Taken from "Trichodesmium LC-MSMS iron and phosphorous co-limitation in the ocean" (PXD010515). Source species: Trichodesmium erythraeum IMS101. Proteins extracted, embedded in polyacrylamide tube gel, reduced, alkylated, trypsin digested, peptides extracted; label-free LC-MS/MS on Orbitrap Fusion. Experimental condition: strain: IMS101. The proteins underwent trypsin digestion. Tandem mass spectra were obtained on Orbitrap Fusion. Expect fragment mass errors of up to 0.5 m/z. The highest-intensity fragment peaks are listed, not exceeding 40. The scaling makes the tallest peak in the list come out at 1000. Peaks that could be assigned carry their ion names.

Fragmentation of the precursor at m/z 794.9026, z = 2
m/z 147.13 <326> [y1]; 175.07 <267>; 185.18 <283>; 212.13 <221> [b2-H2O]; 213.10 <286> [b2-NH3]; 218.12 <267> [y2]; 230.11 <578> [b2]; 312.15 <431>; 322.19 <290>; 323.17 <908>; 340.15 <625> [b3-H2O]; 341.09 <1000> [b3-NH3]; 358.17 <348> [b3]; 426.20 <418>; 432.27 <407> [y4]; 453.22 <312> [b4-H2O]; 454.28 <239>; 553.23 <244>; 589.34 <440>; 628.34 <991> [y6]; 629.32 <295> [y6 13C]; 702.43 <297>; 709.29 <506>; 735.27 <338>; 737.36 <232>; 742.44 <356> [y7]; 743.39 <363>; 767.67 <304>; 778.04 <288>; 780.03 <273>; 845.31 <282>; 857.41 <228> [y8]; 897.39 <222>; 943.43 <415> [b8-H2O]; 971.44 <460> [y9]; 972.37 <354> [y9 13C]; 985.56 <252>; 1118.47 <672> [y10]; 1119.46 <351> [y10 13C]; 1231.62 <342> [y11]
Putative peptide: QTQIFNDNPVDVAK
Estimated probability: 99%
Monoisotopic mass: 1587.7893 Da
Error: +0.9 ppm
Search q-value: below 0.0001
Source protein: 1-(5-phosphoribosyl)-5-[(5-phosphoribosylamino)methylideneamino] imidazole-4-carboxamide isomerase (hisA, Q10Y87)
Residues: 24-37
Species: Trichodesmium erythraeum
Measured neutral mass: 1587.791 Da
Residues the ladder does not order: Q1-T2, P9-V10, D11-V12